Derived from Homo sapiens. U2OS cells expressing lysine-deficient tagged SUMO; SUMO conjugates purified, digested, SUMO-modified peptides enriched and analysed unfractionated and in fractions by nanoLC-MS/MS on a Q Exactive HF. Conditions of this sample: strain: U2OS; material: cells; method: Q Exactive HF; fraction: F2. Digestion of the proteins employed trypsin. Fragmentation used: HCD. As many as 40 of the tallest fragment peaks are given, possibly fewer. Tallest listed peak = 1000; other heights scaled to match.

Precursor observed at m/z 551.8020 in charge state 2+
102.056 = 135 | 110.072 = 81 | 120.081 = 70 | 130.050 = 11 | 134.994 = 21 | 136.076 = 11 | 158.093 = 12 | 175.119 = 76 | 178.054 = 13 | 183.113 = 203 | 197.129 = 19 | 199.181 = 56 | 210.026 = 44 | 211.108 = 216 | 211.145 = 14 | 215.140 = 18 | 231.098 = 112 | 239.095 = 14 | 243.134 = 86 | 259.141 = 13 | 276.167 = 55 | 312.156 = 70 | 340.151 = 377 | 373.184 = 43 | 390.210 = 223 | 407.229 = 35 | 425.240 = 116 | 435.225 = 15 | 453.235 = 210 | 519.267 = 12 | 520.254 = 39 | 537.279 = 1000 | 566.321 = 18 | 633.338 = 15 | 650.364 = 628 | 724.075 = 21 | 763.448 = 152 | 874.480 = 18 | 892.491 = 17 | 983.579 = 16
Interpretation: (pyro)-QVELLFNTR
ID confidence: 0.99
Modified residues: cyclisation to pyroglutamate on the N-terminus | Formula: C50H79N13O15 | Theoretical neutral mass: 1101.5819 Da | Bond coverage: 7 of 8 | From protein: General transcription factor II-I repeat domain-containing protein 1 (GTF2IRD1, Q9UHL9)
Labelled peaks: 102.056 is E immonium, 120.081 is F immonium, 158.093 is y1-NH3, 175.119 is y1, 183.113 is a2, 211.108 is b2, 215.140 is internal EL-CO, 243.134 is internal EL, 259.141 is y2-NH3, 276.167 is y2, 312.156 is a3, 340.151 is b3, 373.184 is y3-NH3, 390.210 is y3, 425.240 is a4, 435.225 is b4-H2O, 453.235 is b4, 519.267 is y4-H2O, 520.254 is y4-NH3, 537.279 is y4, 566.321 is b5, 633.338 is y5-NH3, 650.364 is y5, 763.448 is y6, 874.480 is y7-H2O, 892.491 is y7